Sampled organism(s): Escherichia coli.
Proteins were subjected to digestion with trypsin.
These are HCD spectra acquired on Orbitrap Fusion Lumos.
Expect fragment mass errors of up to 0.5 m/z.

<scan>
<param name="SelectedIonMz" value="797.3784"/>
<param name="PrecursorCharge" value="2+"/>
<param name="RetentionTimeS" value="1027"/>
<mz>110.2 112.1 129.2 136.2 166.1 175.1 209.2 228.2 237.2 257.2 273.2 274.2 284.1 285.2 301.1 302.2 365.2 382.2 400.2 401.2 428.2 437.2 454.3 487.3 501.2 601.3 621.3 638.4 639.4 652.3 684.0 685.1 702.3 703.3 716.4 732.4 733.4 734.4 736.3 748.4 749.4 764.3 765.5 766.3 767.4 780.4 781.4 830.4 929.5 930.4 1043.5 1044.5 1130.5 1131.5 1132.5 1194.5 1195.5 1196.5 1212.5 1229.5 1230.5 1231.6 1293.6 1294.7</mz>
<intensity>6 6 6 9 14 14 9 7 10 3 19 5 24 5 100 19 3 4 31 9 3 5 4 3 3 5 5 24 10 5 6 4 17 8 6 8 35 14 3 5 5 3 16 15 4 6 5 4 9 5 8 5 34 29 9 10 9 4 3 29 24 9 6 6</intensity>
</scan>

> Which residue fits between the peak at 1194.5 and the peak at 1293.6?
A residue mass of 99.1, that of valine (V), matches the observed gap of 99.1.

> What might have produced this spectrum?
YHVSNYQPSPM[Oxidation]VR
Probability correct: 99%

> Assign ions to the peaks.
301.1 [b2] | 400.2 [b3] | 638.4 [y11-H2O 2+] | 284.1 [b2-NH3] | 273.2 [a2] | 702.3 [y6] | 175.1 [y1] | 1194.5 [y10] | 401.2 [b3 13C] | 1195.5 [y10 13C] | 703.3 [y6 13C] | 110.2 [imm(H)] | 1293.6 [y11] | 1294.7 [y11 13C] | 274.2 [y2] | 601.3 [b5] | 830.4 [y7] | 382.2 [b3-H2O] | 764.3 [b6] | 257.2 [y2-NH3] | 736.3 [a6] | 501.2 [y4-NH3] | 487.3 [b4]

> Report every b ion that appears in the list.
b2, b3, b4, b5 and b6.

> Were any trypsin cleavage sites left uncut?
Zero missed sites.

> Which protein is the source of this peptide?
Uncharacterized protein YggE (yggE, P0ADS7), residues 188 to 200.

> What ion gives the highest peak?
The m/z 301.1 peak is b2, meaning the first 2 residues (YH), charge 1+.